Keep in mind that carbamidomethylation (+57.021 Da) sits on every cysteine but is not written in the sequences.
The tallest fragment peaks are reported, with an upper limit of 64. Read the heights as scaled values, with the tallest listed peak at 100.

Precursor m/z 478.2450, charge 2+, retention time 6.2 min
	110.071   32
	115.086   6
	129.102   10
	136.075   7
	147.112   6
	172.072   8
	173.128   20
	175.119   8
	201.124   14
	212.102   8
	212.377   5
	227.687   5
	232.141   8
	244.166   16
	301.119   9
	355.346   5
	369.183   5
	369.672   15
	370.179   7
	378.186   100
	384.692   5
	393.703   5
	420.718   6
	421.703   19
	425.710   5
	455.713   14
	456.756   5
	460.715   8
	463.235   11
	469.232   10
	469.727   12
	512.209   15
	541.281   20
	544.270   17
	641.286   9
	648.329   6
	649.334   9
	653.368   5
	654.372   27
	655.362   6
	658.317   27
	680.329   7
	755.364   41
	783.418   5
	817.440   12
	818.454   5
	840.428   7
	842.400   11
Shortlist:
#1 LSPNGGGEPK (0.99)
Elemental formula: C40H66N12O15
Theoretical neutral mass: 954.4771 Da
Precursor mass error: -1.7 ppm
Intensity explained: 58%
Protein match: Superoxide dismutase [Mn], mitochondrial (SOD2, P04179)
Residues: 105-114
Taxon: Homo sapiens
Measured neutral mass: 954.475 Da
Matched peaks: 147.112 y1; 244.166 y2; 544.270 y6; 658.317 y7; 755.364 y8; 378.186 y8(2+); 842.400 y9; 421.703 y9(2+); 201.124 b2; 469.232 b5; 129.102 y1-H2O; 641.286 y7-NH3; 369.183 y8-H2O(2+); 369.672 y8-NH3(2+); 173.128 a2; 469.727 parent-NH3(2+); 172.072 int NG; 212.102 int PN; 512.209 int PNGGGE

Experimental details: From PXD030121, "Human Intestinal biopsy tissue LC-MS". The sample was obtained from Homo sapiens. Sample conditions: material: colon biopsy tissue; clinical group: severe ulcerative colitis; treatment: none (no infliximab history). For digestion, trypsin was used. For these measurements the instrument was Orbitrap Exploris 480 and fragmentation was done by HCD.